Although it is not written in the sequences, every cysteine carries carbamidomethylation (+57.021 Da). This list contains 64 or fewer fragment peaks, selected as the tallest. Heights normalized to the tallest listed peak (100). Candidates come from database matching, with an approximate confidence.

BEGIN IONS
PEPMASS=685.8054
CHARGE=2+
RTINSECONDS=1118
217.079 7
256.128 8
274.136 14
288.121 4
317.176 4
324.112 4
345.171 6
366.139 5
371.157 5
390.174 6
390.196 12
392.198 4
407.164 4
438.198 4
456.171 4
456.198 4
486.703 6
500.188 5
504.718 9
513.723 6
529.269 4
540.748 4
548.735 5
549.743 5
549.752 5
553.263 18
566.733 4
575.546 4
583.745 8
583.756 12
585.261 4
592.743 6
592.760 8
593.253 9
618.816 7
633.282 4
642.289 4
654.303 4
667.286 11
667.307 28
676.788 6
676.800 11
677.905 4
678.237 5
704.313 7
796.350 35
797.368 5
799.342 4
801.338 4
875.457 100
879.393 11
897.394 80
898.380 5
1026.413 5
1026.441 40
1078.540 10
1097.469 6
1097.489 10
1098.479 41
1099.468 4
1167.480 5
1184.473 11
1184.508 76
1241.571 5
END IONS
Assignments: y3 at 390.196, y4 at 553.263, y5 at 667.307, y6 at 796.350, y7 at 897.394, y8 at 1026.441, y8 2+ at 513.723, y9 at 1097.469, y10 at 1184.508, y10 2+ at 592.760, y11 2+ at 642.289, b3 at 274.136, b4 at 345.171, b7 at 704.313, y7-H2O at 879.393, y8-H2O 2+ at 504.718, y10-NH3 at 1167.480, y10-H2O 2+ at 583.756, y11-H2O 2+ at 633.282, b3-H2O at 256.128, b8-NH3 at 801.338, precursor-H2O 2+ at 676.800, internal SAE at 288.121
Best candidate: SVSAETENYNEK - 99%
Modifications: none
Elemental formula: C56H87N15O25
Monoisotopic mass: 1369.5998 Da
Intensity explained: 53%
Backbone bonds with an ion: 9 of 11
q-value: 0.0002
Source protein: Small ribosomal subunit protein uS2 (rps2, A0ABY6I038)
Protein positions: 234-245
Species: Candidatus Lokiarchaeum
Neutral mass: 1369.596 Da

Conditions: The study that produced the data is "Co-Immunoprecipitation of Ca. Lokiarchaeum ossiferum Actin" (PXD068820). Material from Candidatus Lokiarchaeum ossiferum was analysed. Conditions of this sample: material: formaldehyde-crosslinked cell lysate; treatment: IgG beads (control); extract: immunoprecipitation, on-bead digest. Peptides were generated by digestion with trypsin. The instrument in this experiment was timsTOF HT.